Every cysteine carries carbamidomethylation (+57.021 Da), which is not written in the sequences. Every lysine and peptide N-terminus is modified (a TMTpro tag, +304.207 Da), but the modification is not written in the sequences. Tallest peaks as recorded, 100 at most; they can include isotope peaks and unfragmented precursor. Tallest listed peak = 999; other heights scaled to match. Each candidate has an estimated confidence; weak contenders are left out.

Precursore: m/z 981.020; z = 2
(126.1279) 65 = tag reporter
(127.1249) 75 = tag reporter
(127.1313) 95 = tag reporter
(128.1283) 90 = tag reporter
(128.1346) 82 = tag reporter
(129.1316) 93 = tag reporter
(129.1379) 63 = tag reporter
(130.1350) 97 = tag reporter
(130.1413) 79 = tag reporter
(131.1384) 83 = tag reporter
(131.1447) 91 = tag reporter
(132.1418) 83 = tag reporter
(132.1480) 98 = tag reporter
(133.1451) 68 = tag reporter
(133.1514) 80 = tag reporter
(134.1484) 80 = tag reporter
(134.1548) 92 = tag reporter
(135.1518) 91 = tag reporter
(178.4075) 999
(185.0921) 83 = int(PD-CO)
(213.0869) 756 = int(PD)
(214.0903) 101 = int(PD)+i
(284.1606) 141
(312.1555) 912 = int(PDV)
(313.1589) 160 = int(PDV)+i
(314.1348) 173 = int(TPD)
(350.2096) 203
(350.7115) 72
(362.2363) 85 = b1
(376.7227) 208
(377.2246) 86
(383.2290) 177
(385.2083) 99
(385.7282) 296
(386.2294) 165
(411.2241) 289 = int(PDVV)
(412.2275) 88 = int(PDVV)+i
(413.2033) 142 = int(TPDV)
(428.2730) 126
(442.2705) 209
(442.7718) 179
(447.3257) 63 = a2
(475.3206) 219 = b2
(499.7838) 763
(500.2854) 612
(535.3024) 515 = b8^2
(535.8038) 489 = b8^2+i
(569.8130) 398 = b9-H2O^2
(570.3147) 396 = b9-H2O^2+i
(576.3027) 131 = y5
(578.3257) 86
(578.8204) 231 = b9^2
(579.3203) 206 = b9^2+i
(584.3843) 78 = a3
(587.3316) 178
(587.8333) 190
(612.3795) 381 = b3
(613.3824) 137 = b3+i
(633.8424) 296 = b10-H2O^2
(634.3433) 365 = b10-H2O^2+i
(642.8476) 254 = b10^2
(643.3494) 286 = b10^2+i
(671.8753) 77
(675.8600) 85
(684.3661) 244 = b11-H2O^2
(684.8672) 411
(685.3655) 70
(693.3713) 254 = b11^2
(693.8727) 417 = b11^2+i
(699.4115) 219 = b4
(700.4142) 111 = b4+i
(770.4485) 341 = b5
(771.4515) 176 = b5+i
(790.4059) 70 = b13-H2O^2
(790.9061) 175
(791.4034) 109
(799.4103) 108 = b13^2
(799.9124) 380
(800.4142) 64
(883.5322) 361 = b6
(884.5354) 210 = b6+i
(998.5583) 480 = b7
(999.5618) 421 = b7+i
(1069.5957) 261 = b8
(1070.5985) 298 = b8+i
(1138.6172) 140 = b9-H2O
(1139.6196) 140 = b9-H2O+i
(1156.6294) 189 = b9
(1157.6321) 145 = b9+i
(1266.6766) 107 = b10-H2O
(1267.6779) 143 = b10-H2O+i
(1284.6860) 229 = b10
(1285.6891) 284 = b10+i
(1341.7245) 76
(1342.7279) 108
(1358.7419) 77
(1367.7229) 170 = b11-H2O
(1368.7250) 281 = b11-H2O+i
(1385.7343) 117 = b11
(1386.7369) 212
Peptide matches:
1) GIHSAIDASQTPDVVF | 99%
Calculated monoisotopic mass: 1960.0226 Da; Matched intensity: 69%; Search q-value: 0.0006; Protein match: Adenylate kinase 2, mitochondrial (AK2, P54819); Position in protein: 205-220; Termini: one end was not made by the enzyme; Order taken from the database: P12-D13, V14-F16

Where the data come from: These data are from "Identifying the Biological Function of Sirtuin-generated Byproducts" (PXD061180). Material from Homo sapiens was analysed. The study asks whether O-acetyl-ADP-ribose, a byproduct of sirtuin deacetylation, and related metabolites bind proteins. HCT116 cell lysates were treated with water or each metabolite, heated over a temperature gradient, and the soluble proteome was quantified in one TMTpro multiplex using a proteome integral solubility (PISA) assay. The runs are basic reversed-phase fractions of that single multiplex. Sample details: strain: HCT116; material: cell lysate; extract: soluble fraction after 48-58 °C heat gradient; multiplexed treatments: water control, O-acetyl-ADP-ribose, ADP-ribose, nicotinamide, NAD, AMP (1 mM each). The proteins were cleaved with trypsin. Instrument: Orbitrap Fusion Lumos (fragmentation by HCD).